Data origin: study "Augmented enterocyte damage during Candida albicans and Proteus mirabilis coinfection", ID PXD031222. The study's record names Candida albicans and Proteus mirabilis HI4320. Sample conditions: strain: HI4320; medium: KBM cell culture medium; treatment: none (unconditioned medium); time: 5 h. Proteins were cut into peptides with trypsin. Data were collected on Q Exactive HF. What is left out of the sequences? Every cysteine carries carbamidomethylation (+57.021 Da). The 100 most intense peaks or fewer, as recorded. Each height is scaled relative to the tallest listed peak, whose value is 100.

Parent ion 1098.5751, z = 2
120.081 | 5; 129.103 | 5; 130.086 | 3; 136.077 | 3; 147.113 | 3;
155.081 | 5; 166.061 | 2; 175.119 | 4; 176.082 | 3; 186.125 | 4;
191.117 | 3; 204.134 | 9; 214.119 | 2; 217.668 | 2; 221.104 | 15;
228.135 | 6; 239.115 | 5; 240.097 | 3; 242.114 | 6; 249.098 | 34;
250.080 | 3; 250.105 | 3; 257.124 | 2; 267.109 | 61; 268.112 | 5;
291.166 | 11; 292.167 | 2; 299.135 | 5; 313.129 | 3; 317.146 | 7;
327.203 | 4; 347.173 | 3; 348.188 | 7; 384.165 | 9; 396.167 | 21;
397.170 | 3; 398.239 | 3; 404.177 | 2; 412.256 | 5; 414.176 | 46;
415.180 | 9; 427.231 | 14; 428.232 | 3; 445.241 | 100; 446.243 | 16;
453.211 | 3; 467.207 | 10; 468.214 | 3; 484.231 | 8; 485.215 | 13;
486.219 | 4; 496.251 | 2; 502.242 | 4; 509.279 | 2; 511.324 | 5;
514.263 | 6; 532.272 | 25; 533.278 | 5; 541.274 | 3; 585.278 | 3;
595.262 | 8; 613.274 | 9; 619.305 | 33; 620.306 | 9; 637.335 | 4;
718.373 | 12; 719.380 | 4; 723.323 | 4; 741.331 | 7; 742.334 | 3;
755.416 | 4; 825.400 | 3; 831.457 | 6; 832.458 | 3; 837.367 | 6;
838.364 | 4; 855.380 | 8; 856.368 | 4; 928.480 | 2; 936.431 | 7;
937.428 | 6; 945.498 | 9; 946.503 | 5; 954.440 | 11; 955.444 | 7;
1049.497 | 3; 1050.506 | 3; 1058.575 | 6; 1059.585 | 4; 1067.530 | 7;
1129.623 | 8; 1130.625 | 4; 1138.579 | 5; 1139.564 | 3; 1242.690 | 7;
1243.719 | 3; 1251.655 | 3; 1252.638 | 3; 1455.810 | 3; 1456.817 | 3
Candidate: EHFAQQNVLALNLVSSPGSGK (confidence 99%)
Monoisotopic mass: 2195.1335 Da
Precursor error: +1.0 ppm
Share of listed intensity explained: 86%
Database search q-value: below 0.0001
Protein: Hydrogenase maturation factor HypB (hypB, B4F2X3)
Protein positions: 205-225
Neutral mass: 2195.136 Da
Order not shown by the fragments: E1-H2
Annotated peaks: 120.081 (Imm-F), 129.103 (y1-H2O), 130.086 (y1-NH3), 147.113 (y1), 155.081 (internal PG), 186.125 (y2-H2O), 204.134 (y2), 214.119 (internal NV), 228.135 (internal LN), 239.115 (a2), 242.114 (internal SPG), 249.098 (b2-H2O), 257.124 (internal QQ), 267.109 (b2), 268.112 (b2 13C), 291.166 (y3), 292.167 (y3 13C), 299.135 (internal PGSG), 327.203 (internal NVL), 347.173 (internal FAQ), 348.188 (y4), 396.167 (b3-H2O), 397.170 (b3-H2O 13C), 398.239 (internal NVLA), 412.256 (internal LALN), 414.176 (b3), 415.180 (b3 13C), 427.231 (y5-H2O), 428.232 (y5-H2O 13C), 445.241 (y5), 446.243 (y5 13C), 467.207 (b4-H2O), 468.214 (b4-H2O 13C), 484.231 (internal HFAQ), 485.215 (b4), 486.219 (b4 13C), 514.263 (y6-H2O), 532.272 (y6), 533.278 (y6 13C), 585.278 (a5), 595.262 (b5-H2O), 613.274 (b5), 619.305 (y7), 620.306 (y7 13C), 718.373 (y8), 719.380 (y8 13C), 723.323 (b6-H2O), 741.331 (b6), 742.334 (b6 13C), 831.457 (y9), 832.458 (y9 13C), 837.367 (b7-H2O), 838.364 (b7-H2O 13C), 855.380 (b7), 928.480 (y10-NH3), 936.431 (b8-H2O), 937.428 (b8-H2O 13C), 945.498 (y10), 946.503 (y10 13C), 954.440 (b8), 955.444 (b8 13C), 1050.506 (b9-NH3), 1058.575 (y11), 1059.585 (y11 13C), 1067.530 (b9), 1129.623 (y12), 1130.625 (y12 13C), 1251.655 (b11), 1455.810 (y15), 1456.817 (y15 13C)